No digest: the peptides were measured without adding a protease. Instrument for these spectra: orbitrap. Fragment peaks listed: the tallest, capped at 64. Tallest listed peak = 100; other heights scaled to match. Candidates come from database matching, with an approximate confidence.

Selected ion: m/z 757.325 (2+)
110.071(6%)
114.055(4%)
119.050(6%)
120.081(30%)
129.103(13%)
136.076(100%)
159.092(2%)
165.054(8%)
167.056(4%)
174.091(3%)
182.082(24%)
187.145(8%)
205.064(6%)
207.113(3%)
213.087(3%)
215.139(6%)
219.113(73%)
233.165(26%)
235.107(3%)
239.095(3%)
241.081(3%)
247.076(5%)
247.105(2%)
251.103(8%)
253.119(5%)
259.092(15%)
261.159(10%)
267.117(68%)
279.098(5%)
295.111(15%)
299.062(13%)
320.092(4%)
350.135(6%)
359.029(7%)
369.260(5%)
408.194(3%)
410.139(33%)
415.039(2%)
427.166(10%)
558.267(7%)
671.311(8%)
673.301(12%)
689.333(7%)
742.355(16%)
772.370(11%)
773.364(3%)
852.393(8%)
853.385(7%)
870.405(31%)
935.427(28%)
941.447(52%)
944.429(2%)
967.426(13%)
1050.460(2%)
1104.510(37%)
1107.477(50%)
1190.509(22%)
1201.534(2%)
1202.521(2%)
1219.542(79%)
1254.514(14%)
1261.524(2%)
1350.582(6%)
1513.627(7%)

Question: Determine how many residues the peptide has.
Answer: Number of residues: 12.

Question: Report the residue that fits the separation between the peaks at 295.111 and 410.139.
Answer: Gap of 115.028 observed, consistent with residue mass 115.027 for aspartate (D).

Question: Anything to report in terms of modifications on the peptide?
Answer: No, none to report.

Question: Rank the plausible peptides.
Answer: YMDYAQARFDAY
Estimated confidence: 99%

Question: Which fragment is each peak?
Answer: 182.08 (y1), 253.12 (y2), 671.31 (y5), 742.36 (y6), 870.41 (y7), 941.45 (y8), 1104.51 (y9), 1219.54 (y10), 1350.58 (y11), 295.11 (b2), 410.14 (b3), 1261.52 (b10), 235.11 (y2-H2O), 350.14 (y3-H2O), 852.39 (y7-H2O), 853.39 (y7-NH3), 1201.53 (y10-H2O), 1202.52 (y10-NH3), 267.12 (a2), 247.08 (int. MD), 251.10 (int. DY-CO), 279.10 (int. DY), 120.08 (Imm-F), 136.08 (Imm-Y)

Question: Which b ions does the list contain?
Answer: b2, b3 and b10.

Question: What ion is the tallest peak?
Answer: m/z: 136.076 | Ion: Imm-Y | Description: the immonium ion of tyrosine

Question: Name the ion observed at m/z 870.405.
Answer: The peak at m/z 870.405 is the ion y7, which here means the last 7 residues (QARFDAY), charge 1+.

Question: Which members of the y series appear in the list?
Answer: y1, y2, y5, y6, y7, y8, y9, y10 and y11.